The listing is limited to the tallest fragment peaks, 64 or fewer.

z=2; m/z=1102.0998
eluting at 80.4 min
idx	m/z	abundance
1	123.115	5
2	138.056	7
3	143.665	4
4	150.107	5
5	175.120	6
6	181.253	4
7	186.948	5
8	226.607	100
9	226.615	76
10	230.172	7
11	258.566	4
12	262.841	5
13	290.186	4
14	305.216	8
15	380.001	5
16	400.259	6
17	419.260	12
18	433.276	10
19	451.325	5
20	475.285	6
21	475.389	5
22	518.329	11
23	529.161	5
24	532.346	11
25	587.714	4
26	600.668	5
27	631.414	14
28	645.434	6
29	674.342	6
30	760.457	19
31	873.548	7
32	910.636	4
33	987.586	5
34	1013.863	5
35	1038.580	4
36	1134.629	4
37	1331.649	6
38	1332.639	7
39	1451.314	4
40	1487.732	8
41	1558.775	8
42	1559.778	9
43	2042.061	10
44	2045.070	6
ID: [TMTpro]-QVIAGVGTLEQEHAQYR - probable
Chemical formula: C90[13C]7H156N26[15N]2O30
Matched intensity: 17%
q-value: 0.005
Neutral mass: 2202.185 Da
Residues whose order the peaks leave open: G5-V6, G7-E12, H13-Y16
Peaks accounted for: 175.120 (y1), 305.216 (intact tag), 433.276 (b1), 532.346 (b2), 645.434 (b3), 674.342 (y5), 1331.649 (y11), 1487.732 (y13), 1558.775 (y14), 1559.778 (y14 13C)

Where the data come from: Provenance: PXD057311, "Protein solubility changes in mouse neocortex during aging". The sample was taken from Mus musculus. Recorded for this sample: run type: fraction series; material: neocortex; fraction: basic pH fraction 64. The peptides come from proteins digested with trypsin. These are HCD spectra acquired on Orbitrap Exploris 480.